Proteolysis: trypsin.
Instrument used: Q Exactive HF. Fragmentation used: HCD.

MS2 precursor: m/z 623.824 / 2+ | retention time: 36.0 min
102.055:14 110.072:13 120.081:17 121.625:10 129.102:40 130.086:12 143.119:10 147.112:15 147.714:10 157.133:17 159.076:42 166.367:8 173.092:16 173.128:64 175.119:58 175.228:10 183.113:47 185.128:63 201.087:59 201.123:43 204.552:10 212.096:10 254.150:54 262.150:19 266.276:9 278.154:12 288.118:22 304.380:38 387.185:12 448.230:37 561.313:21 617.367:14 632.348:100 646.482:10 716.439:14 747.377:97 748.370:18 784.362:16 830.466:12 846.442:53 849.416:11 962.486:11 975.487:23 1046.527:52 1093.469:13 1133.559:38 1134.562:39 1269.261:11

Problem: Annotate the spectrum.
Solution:
102.06: E immonium
157.13: internal-AI-CO
159.08: internal-SA
173.09: internal-AE-CO
173.13: a(2)+
175.12: y(1)+
183.11: b(2)-H2O+
185.13: internal-AI
201.09: internal-AE
201.12: b(2)+
254.15: b(3)-H2O+
288.12: internal-SAE
387.19: internal-SAEV
448.23: y(3)+
561.31: y(4)+
632.35: y(5)+
747.38: y(6)+
846.44: y(7)+
975.49: y(8)+
1046.53: y(9)+
1133.56: y(10)+
1134.56: y(10)+ isotope

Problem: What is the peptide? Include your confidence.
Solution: LSAEVDAISWR (99%)

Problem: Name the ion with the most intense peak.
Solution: The ion y(5)+ gives the peak at m/z 632.348; it corresponds to the last 5 residues (AISWR), charge 1+.

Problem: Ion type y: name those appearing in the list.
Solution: y1, y3, y4, y5, y6, y7, y8, y9 and y10.

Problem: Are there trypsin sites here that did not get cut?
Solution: Missed cleavages: none.